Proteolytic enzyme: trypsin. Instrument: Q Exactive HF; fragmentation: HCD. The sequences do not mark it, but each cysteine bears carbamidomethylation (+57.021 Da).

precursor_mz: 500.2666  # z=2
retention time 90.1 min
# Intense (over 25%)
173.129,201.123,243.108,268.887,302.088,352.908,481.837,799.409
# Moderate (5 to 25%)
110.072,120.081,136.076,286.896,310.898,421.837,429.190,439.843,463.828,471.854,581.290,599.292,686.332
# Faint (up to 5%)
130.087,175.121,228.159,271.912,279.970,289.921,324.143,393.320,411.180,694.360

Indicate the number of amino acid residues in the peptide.
Length: 9 residues.

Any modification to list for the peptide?
No, none to report.

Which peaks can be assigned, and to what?
- 243.11: y2 +HS
- 429.19: y3 +W
- 599.29: y5 +GI
- 686.33: y6 +S
- 799.41: y7 +L
- 201.12: b2 +SI
- 411.18: y3-18
- 581.29: y5-18
- 173.13: a2
- 324.14: int(WH)
- 110.07: imm. H

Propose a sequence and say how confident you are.
SILSGIWHS (0.99)